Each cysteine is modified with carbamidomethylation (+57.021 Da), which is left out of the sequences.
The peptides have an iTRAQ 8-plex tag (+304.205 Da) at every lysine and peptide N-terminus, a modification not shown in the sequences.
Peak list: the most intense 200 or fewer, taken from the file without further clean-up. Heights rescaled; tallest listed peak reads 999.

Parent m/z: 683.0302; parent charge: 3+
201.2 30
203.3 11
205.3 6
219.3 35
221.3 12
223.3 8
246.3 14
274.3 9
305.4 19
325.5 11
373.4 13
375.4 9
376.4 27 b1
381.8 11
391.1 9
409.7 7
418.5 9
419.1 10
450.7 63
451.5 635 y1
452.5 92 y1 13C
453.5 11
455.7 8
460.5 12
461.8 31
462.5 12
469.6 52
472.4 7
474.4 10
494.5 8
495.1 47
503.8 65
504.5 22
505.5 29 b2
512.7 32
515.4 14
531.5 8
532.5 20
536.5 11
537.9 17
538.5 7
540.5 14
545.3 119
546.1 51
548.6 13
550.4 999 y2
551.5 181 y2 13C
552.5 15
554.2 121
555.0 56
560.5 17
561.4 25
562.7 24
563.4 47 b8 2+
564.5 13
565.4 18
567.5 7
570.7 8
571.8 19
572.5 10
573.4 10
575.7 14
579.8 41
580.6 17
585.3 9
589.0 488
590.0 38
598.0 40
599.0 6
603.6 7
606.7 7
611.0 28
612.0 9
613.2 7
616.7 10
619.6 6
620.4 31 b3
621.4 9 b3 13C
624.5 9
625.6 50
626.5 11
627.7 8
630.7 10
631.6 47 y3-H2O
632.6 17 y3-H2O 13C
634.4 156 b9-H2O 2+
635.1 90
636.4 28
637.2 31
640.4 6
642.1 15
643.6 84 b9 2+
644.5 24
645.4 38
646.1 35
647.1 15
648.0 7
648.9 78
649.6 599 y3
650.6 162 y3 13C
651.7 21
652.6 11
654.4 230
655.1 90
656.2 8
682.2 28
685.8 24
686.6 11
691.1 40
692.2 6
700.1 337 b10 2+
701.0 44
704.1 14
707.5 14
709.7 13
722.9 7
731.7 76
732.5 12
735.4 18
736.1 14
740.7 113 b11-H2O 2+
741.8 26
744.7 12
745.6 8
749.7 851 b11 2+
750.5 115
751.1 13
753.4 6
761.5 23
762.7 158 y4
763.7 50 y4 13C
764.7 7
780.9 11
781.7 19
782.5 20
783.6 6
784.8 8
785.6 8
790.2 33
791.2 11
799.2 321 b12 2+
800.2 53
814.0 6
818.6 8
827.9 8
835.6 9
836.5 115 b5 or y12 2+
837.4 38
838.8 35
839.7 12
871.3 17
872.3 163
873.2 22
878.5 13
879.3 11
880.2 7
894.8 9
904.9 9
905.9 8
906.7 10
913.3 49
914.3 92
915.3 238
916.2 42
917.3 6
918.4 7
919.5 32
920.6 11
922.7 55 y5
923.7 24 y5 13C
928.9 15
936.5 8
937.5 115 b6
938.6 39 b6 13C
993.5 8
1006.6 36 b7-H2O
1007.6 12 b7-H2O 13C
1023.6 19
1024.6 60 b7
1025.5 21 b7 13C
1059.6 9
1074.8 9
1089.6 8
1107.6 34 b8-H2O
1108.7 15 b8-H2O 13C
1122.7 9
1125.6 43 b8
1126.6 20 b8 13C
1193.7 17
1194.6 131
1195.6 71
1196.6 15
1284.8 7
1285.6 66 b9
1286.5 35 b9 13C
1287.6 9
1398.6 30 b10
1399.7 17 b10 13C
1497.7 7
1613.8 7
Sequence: AEDSETSTCIVVK
ID confidence: firm, 99%
Also possible: none
Mods: only the fixed ones; Share of listed intensity explained: 55%; Cleavages seen: 10 of 12; Observed mass: 2046.069 Da

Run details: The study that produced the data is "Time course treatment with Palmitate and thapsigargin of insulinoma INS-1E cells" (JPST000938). Sample: Rattus rattus. The digesting enzyme was trypsin. The spectra come from LTQ Orbitrap Velos, and fragmentation was by CID. Fragment m/z values are accurate only to about 0.5.